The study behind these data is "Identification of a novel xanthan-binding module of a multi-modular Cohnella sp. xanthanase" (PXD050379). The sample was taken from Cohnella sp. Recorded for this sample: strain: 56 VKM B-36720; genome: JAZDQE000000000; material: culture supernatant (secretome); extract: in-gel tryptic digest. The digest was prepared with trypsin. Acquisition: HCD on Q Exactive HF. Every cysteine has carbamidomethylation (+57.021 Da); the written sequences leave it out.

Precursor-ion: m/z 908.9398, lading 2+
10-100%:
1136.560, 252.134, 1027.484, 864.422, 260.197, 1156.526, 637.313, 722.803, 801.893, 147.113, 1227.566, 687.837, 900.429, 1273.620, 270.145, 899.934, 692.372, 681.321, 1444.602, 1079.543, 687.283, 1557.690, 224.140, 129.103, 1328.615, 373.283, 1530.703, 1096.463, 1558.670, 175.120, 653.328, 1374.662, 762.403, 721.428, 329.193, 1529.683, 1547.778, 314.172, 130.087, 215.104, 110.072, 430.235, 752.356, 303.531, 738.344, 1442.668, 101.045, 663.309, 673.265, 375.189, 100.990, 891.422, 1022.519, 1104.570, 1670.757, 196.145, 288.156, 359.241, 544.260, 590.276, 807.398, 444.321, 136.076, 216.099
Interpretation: VDVETHGGGEDYNALLK (prob. 99%)
Formula: C78H121N21O29
Monoisotopic mass: 1815.8639 Da
Precursor mass error: +0.6 ppm
Intensity explained: 56%
Bond coverage: 12 of 16
Protein: Extracellular solute-binding protein (KB449_26640, A0ABT6TP79)
Observed mass: 1815.865 Da
Fragment ions: y11 at 1136.560, y2 at 260.197, y12++ at 637.313, b14++ at 722.803, y15++ at 801.893, y1 at 147.113, y13++ at 687.837, prec-NH3++ at 900.429, y12 at 1273.620, prec-H2O++ at 899.934, b6 at 681.321, b14 at 1444.602, y10 at 1079.543, b13++ at 687.283, b15 at 1557.690, y1-H2O at 129.103, y3 at 373.283, b11 at 1096.463, a6 at 653.328, y13 at 1374.662, y6 at 721.428, b3 at 314.172, y1-NH3 at 130.087, b2 at 215.104, imm. H at 110.072, y14++ at 752.356, b7 at 738.344, b6-H2O at 663.309, y9 at 1022.519, b16 at 1670.757, b5 at 544.260, y4 at 444.321, imm. Y at 136.076
Further peaks fit a co-eluting peptide: SSISNTAEYGDYVTGPR [z=2] - y1 at 175.120, b3 at 288.156, y3 at 329.193, b4 at 375.189, b6 at 590.276, y6 at 692.372, y7 at 807.398, y8 at 864.422, y9 at 1027.484, y10 at 1156.526, y11 at 1227.566, y12 at 1328.615, y14 at 1529.683